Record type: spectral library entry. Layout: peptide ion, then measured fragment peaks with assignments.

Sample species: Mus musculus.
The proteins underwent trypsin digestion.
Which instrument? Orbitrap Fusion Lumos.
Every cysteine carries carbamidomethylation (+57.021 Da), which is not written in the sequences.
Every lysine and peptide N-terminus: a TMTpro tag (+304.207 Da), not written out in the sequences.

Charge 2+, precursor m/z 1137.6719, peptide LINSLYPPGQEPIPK
190.145 <31>
226.571 <30>
230.171 <94>
301.190 <31>
305.216 <127> cleaved tag
332.975 <31>
352.198 <42>
370.335 <36>
380.195 <57> int PPGQ
390.306 <130> a1
412.188 <58> int PGQE
418.302 <270> b1
451.324 <52> y1
481.240 <66>
509.236 <195> int PPGQE
530.368 <37> y2-H2O
531.386 <176> b2
547.378 <37>
548.375 <999> y2
606.289 <58> int PPGQEP
633.876 <88> y9++
645.430 <168> b3
691.379 <235>
714.449 <109> b4-H2O
719.379 <176>
732.462 <376> b4
758.511 <213> y4
800.534 <44>
817.543 <189>
827.532 <155> b5-H2O
845.544 <393> b5
869.539 <38> y5-H2O
980.603 <147>
1008.609 <343> b6
1072.643 <68> y7
1110.626 <55>
1169.684 <76> y8
1266.732 <205> y9
1267.754 <50>
Probability: 99%

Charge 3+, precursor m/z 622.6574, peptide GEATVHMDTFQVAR
101.072 <69> Imm-Q
104.053 <25> Imm-M
110.072 <999> Imm-H
115.087 <30>
120.082 <98> Imm-F
122.082 <38>
136.077 <35>
158.094 <40> y1-NH3
159.093 <26>
166.063 <29>
175.120 <166> y1
193.110 <56>
209.140 <35>
212.105 <36>
230.171 <121>
246.156 <28> y2
269.107 <27> int HM
276.136 <34> int FQ
305.217 <101> cleaved tag
323.229 <79>
353.726 <46>
388.291 <52>
390.304 <27>
402.253 <44>
418.301 <118>
420.243 <38>
451.318 <85>
466.268 <26>
477.268 <25>
491.282 <119> b2
505.333 <35>
517.371 <42>
522.357 <31>
534.324 <25> a3
552.767 <43> y9++
562.319 <172> b3
565.376 <35>
588.405 <59>
592.370 <44>
609.391 <69>
619.346 <62>
635.376 <56>
645.360 <145> b4-H2O
662.365 <27>
663.367 <340> b4
706.449 <70>
712.359 <34>
720.424 <72>
721.402 <267> y6
734.441 <68> a5
744.425 <66> b5-H2O
762.440 <162> b5
803.502 <68>
836.428 <186> y7
855.475 <28>
855.981 <33>
931.530 <40>
967.469 <292> y8
1088.608 <38>
1089.627 <30>
1104.530 <144> y9
1203.603 <33> y10
1290.667 <59>
1304.674 <30>
Probability: 99%